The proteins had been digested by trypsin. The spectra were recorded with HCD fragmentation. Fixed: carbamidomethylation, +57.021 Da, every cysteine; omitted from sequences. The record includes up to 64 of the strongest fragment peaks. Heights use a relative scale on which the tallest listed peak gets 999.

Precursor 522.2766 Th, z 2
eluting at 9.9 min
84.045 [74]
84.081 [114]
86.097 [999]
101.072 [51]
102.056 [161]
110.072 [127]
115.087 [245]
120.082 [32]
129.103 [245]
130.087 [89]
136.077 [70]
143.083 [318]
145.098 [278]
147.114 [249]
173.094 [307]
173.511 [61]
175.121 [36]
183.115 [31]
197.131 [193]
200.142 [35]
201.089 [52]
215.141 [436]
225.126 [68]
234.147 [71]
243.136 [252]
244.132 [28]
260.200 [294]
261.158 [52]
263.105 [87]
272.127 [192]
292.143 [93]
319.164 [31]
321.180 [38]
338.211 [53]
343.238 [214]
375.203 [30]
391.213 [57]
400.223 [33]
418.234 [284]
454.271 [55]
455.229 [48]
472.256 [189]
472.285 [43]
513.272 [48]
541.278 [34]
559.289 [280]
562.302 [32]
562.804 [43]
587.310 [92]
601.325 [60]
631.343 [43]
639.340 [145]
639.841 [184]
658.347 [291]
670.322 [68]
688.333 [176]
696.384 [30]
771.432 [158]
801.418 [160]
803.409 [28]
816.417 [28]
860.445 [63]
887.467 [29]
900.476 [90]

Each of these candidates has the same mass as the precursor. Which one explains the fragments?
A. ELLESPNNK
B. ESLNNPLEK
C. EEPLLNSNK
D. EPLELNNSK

A

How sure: 99%
Interpreted peaks:
m/z 84.045: imm(E-H2O)
m/z 84.081: imm(K-NH3)
m/z 86.097: imm(L/I)
m/z 102.056: a1
m/z 129.103: y1-H2O
m/z 130.087: y1-NH3
m/z 147.114: y1
m/z 215.141: a2
m/z 225.126: b2-H2O
m/z 243.136: b2
m/z 244.132: y2-NH3
m/z 261.158: y2
m/z 338.211: b3-H2O
m/z 375.203: y3
m/z 455.229: y4-NH3
m/z 472.256: y4
m/z 513.272: p-H2O++
m/z 541.278: y5-H2O
m/z 559.289: y5
m/z 670.322: y6-H2O
m/z 688.333: y6
m/z 801.418: y7